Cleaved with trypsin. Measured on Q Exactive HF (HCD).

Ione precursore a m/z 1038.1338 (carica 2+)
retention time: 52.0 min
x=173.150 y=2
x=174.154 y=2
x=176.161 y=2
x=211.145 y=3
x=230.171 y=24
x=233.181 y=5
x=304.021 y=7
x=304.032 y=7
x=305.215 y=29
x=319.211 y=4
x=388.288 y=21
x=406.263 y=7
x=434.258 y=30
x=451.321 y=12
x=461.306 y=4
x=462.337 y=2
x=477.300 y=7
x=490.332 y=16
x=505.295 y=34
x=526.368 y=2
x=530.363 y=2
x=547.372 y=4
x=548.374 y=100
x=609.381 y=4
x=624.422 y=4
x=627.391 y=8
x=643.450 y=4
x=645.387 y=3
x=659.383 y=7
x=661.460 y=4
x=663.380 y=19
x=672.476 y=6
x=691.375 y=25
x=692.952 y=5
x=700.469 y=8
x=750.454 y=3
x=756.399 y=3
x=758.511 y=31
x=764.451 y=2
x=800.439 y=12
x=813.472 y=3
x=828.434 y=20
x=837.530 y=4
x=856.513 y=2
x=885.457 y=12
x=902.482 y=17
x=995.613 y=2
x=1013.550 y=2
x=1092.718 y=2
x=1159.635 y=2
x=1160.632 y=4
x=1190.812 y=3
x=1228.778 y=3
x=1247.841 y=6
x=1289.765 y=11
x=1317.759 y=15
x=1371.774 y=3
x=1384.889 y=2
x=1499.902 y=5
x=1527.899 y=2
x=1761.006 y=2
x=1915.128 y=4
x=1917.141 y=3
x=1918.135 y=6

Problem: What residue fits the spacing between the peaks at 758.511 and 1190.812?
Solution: With a residue mass of 432.302, lysine (K) with a TMTpro tag matches the gap of 432.301.

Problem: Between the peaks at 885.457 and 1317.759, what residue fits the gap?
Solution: They sit 432.302 apart, and that matches lysine (K) with a TMTpro tag (residue mass 432.302).

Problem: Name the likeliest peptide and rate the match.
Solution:
#1 [TMTpro]-EAWHGK[TMTpro]PLPK[TMTpro], near certain, 99%

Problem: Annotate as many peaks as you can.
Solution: 451.321: y(1), 548.374: y(2), 661.460: y(3), 758.511: y(4), 1190.812: y(5), 1247.841: y(6), 624.422: y(6)++, 1384.889: y(7), 692.952: y(7)++, 434.258: b(1), 505.295: b(2), 691.375: b(3), 828.434: b(4), 885.457: b(5), 1317.759: b(6), 659.383: b(6)++, 1527.899: b(8), 764.451: b(8)++, 530.363: y(2)-H2O, 643.450: y(3)-H2O, 406.263: a(1), 477.300: a(2), 663.380: a(3), 800.439: a(4), 1289.765: a(6), 1499.902: a(8), 211.145: int(PL), 462.337: int(GK[TMTpro]-CO), 490.332: int(GK[TMTpro]), 627.391: int(HGK[TMTpro]), 700.469: int(GK[TMTpro]PL), 813.472: int(WHGK[TMTpro]), 305.215: tag ion

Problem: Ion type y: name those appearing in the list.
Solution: y1, y2, y3, y4, y5, y6 and y7.

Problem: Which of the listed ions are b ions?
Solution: b1, b2, b3, b4, b5, b6 and b8.